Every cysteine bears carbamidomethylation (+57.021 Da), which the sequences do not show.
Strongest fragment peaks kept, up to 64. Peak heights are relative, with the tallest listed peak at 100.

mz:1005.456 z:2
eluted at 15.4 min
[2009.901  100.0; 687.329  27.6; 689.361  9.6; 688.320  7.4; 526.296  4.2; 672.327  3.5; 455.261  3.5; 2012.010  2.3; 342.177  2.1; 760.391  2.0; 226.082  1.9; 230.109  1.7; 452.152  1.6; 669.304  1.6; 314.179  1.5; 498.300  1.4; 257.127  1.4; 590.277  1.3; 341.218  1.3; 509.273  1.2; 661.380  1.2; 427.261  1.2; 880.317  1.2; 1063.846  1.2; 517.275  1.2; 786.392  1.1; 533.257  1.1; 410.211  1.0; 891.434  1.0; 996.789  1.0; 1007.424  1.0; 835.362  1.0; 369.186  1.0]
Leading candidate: NAGVLAYAGCCSVPGGEEAK
ID confidence: 0.90
Competing matches: -
Cleavages seen: 9 of 19 | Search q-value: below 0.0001 | Protein match: 3-dehydroquinate synthase (Amuc_0671, B2UPX3) | Residues: 68-87 | Precursor neutral mass: 2008.897 Da
Annotated peaks: 2009.901 = p, 687.329 = y7, 689.361 = b7, 526.296 = b6, 672.327 = b7-NH3, 455.261 = b5, 342.177 = b4, 760.391 = b8, 226.082 = b3-NH3, 314.179 = a4, 498.300 = a6, 590.277 = y6, 341.218 = int AGVL, 509.273 = b6-NH3, 786.392 = y8, 533.257 = y5

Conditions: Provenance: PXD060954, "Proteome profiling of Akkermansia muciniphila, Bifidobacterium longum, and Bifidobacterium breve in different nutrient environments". In terms of species, the sample is from Akkermansia muciniphila ATCC BAA-835. The protein sample was treated with trypsin for digestion. Instrument | timsTOF Pro.